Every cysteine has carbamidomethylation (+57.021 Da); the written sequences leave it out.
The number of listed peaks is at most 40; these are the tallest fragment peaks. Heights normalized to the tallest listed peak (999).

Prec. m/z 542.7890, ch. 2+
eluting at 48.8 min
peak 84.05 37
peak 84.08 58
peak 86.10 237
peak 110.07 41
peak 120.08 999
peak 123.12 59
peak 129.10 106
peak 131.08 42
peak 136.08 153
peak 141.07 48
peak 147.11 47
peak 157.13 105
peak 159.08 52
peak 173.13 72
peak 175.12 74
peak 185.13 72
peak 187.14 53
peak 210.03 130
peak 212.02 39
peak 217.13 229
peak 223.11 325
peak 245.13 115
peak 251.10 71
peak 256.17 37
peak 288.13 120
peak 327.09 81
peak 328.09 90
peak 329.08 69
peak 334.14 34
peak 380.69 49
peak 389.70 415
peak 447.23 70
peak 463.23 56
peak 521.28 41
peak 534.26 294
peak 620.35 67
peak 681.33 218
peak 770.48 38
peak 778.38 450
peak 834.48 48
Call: SYTLVNM(ox)LK - high
Modifications: oxidation on M7
Formula: C48H81N11O15S
Calculated mass: 1083.5634 Da
Mass error: +0.0 ppm
Share of listed intensity explained: 23%
Bonds covered: 4 of 8
Taxon: Ectocarpus siliculosus
Stretches of unproven order: S1-Y2, T3-L4, N6-L8
Peak identities: 84.08 (immonium K-17); 86.10 (immonium L/I); 129.10 (y1-18); 136.08 (immonium Y); 147.11 (y1); 223.11 (a2); 251.10 (b2); 334.14 (b3-18); 521.28 (y4); 620.35 (y5); 770.48 (y7-64); 834.48 (y7)
Looks chimeric with: GTFPFSANSR (2+, m/z 542.26): 159.08 (b2); 175.12 (y1); 447.23 (y4); 534.26 (y5); 681.33 (y6); 778.38 (y7)

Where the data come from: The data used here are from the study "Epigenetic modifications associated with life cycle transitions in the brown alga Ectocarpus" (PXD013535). Sampled organism(s): Ectocarpus siliculosus. Experimental condition: strain: Ec32; material: histones from isolated nuclei; extract: acid-extracted histones, SDS-PAGE gel band, protease digest. The proteins were cleaved with trypsin. Instrument: Q Exactive HF-X (fragmentation by HCD).